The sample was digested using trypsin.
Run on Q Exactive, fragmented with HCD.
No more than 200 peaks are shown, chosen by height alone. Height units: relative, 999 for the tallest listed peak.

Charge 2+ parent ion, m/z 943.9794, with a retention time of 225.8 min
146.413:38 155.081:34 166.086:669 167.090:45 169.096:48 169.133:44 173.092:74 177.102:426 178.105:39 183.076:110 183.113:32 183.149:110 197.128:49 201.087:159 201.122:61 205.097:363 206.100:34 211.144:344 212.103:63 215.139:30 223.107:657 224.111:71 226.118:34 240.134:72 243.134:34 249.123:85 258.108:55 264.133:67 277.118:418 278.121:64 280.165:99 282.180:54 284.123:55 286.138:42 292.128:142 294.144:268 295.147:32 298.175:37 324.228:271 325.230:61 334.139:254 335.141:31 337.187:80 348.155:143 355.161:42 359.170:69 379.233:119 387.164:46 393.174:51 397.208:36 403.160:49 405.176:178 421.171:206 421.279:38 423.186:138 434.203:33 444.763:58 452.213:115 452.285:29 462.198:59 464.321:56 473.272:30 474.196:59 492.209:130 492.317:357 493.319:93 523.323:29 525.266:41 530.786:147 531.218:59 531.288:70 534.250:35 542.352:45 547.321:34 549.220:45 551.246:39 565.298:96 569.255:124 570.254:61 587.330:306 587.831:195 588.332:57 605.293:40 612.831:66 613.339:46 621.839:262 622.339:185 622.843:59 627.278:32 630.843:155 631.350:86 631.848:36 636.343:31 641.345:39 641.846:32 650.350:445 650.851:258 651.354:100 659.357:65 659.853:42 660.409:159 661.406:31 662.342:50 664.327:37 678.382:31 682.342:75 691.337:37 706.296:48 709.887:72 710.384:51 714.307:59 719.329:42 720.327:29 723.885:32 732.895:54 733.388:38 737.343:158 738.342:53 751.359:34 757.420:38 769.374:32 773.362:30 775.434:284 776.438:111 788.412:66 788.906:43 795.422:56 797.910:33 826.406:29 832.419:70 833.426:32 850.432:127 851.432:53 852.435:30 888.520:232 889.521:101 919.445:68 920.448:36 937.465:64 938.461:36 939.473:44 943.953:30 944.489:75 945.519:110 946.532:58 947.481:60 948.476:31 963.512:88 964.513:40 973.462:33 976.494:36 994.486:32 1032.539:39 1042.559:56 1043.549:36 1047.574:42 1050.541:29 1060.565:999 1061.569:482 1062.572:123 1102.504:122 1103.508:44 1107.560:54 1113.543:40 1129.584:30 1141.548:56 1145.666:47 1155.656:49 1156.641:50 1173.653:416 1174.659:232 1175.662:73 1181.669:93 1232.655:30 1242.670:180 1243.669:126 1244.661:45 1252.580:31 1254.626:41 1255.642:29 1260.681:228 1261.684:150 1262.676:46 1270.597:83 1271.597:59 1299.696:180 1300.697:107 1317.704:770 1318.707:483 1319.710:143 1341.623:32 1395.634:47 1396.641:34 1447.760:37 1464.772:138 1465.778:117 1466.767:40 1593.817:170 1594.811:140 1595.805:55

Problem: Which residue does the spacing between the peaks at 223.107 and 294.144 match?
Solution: The residue matching the gap of 71.037 is alanine (A), residue mass 71.037.

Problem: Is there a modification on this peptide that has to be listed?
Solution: No reportable modification.

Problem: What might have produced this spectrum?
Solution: IPIPAPADLGDLSGFEAGF
ID confidence: 0.85
Alternatives: PIIPAPADLGDLSGFEAGF 0.15

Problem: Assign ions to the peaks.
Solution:
  1060.565 b11
  1317.704 b14
  166.086 y1
  223.107 y2
  1318.707 b14 iso1
  1061.569 b11 iso1
  277.118 int(FE)
  1173.653 b12
  205.097 y2-18
  492.317 b5
  211.144 b2
  775.434 b8
  324.228 b3
  294.144 y3
  334.139 int(GFE)
  888.520 b9
  1174.659 b12 iso1
  1260.681 b13
  421.171 int(SGFE)
  1242.670 b13-18
  1299.696 b14-18
  405.176 y4-18
  1593.817 b16
  201.087 int(EA)
  660.409 b7
  1261.684 b13 iso1
  1319.710 b14 iso2
  348.155 int(FEA)
  292.128 int(SGF)
  1594.811 b16 iso1
  423.186 y4
  1464.772 b15
  1243.669 b13-18 iso1
  569.255 int(PADLGD)
  1062.572 b11 iso2
  379.233 int(PIPA)
  1465.778 b15 iso1
  452.213 int(PAPAD)
  776.438 b8 iso1
  183.076 int(EA-18)
  183.149 a2
  1300.697 b14-18 iso1
  889.521 b9 iso1
  565.298 int(PAPADL)
  493.319 b5 iso1
  249.123 int(FE-28)
  337.187 int(PAPA)
  173.092 int(EA-28)
  1175.662 b12 iso2
  240.134 int(APA)
  224.111 y2 iso1
  278.121 int(FE) iso1
  325.230 b3 iso1
  570.254 int(PADLGD) iso1
  201.122 int(LS)
  714.307 y7
  464.321 a5
  1042.559 b11-18
  284.123 int(PAD)
  1595.805 b16 iso2
  258.108 int(EAG)
  282.180 int(IPA)
  169.096 int(PA)
  1395.634 y14
  167.090 y1 iso1
  355.161 int(APAD)
  286.138 int(DLG)
  757.420 b8-18
  421.279 b4
  397.208 int(PADL)
  1396.641 y14 iso1
  206.100 y2-18 iso1
  547.321 int(PIPAPA)
  295.147 y3 iso1
  183.113 int(LS-18)
  627.278 y6
  335.141 int(GFE) iso1

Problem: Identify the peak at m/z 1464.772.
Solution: That's b15 at m/z 1464.772, in other words the first 15 residues (IPIPAPADLGDLSGF), charge 1+.

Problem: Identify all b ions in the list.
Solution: b2, b3, b4, b5, b7, b8, b9, b11, b12, b13, b14, b15 and b16.

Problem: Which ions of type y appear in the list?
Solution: y1, y2, y3, y4, y6, y7 and y14.